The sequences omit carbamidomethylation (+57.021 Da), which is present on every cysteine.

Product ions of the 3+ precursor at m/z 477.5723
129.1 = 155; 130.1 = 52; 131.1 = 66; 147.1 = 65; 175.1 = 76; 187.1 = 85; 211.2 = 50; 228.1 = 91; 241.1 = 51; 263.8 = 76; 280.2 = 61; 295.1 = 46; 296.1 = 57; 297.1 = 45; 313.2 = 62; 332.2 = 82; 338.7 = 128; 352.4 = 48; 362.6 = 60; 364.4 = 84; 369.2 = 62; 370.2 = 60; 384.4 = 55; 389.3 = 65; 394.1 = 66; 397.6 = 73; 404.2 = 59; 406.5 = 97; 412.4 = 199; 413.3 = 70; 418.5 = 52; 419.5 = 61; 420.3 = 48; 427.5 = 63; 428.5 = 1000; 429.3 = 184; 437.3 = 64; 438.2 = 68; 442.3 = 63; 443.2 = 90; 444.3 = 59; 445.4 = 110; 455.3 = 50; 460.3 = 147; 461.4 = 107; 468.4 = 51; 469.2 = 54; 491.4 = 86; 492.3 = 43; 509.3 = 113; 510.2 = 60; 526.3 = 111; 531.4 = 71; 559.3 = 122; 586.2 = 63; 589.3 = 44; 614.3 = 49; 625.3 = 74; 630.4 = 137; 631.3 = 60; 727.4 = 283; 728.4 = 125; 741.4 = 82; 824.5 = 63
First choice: VQTT(+79.97)PPPAVQGQK - 0.60; or VQT(+79.97)TPPPAVQGQK - 0.40
Protein: AP2-associated protein kinase 1 (AAK1, Q2M2I8)
Position in protein: 603-615
Organism: Homo sapiens
Peak labels (top candidate):
727.4  y7
129.1  y1-H2O
460.3  y4
630.4  y6
728.4  y7+i
559.3  y5
509.3  b5-H3PO4
445.4  prec-H3PO4³⁺
228.1  b2
443.2  y4-NH3
364.4  y7²⁺
332.2  y3
147.1  y1
824.5  y8
442.3  y4-H2O
631.3  y6+i

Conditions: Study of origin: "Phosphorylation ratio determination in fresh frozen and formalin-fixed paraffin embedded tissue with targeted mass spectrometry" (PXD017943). organism=Homo sapiens. Experimental condition: material: fresh frozen brain tissue; clinical group: normal brain. The instrument used was Orbitrap Fusion Lumos. Low-resolution MS/MS; allow 0.5 m/z on fragment masses.